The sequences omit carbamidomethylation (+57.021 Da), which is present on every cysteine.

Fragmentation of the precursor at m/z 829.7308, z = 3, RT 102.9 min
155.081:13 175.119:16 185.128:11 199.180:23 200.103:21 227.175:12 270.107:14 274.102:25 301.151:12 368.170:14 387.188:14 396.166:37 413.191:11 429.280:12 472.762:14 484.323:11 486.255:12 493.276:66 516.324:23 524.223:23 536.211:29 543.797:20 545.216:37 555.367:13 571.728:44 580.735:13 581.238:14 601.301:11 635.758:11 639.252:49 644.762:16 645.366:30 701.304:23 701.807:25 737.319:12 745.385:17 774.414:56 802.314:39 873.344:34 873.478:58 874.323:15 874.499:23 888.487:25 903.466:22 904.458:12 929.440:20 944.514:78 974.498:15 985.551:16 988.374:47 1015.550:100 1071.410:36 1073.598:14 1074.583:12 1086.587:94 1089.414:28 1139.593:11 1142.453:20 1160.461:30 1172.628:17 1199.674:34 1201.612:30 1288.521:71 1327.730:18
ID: (-17.03)-QFHQDYADTAQLAAAVEENRVK
Certainty: 99%
Competing matches: -
Molecular formula: C108H163N31O37
Bonds covered: 16 of 21
Species: Ruegeria pomeroyi
Precursor neutral mass: 2486.171 Da
Order taken from the database: Q1-H3, N19-K22
Assignments:
155.081 13 ?
175.119 16 ?
185.128 11 int LA
199.180 23 ?
200.103 21 int AQ
227.175 12 ?
270.107 14 ?
274.102 25 ?
301.151 12 int TAQ
368.170 14 a_3
387.188 14 ?
396.166 37 b_3
413.191 11 int FHQ
429.280 12 ?
472.762 14 y_8 2+
484.323 11 ?
486.255 12 ?
493.276 66 ?
516.324 23 y_4
524.223 23 b_4
536.211 29 b_9-H2O 2+
543.797 20 y_10 2+
545.216 37 b_9 2+
555.367 13 ?
571.728 44 b_10-H2O 2+
580.735 13 b_10 2+
581.238 14 b_10 2+ iso1
601.301 11 ?
635.758 11 b_11-H2O 2+
639.252 49 b_5
644.762 16 b_11 2+
645.366 30 y_5
701.304 23 b_12 2+
701.807 25 b_12 2+ iso1
737.319 12 ?
745.385 17 ?
774.414 56 y_6
802.314 39 b_6
873.344 34 b_7
873.478 58 y_7
874.323 15 ?
874.499 23 ?
888.487 25 ?
903.466 22 ?
904.458 12 ?
929.440 20 ?
944.514 78 y_8
974.498 15 ?
985.551 16 ?
988.374 47 b_8
1015.550 100 y_9
1071.410 36 b_9-H2O
1073.598 14 ?
1074.583 12 ?
1086.587 94 y_10
1089.414 28 b_9
1139.593 11 ?
1142.453 20 b_10-H2O
1160.461 30 b_10
1172.628 17 ?
1199.674 34 y_11
1201.612 30 ?
1288.521 71 b_11
1327.730 18 y_12
Probable co-eluting peptide: SADLVVVAPATADLMGK/2 at m/z 829.44, with b_3 = 274.102, b_4 = 387.188, b_5 = 486.255, y_10 = 974.498, y_12 = 1172.628

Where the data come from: Organisms in this study: Alteromonas macleodii and Ruegeria pomeroyi DSS-3. Sample conditions: strain: DSS-3; material: cells; medium: acetate. Proteolytic enzyme: trypsin. MS instrument: Orbitrap Fusion.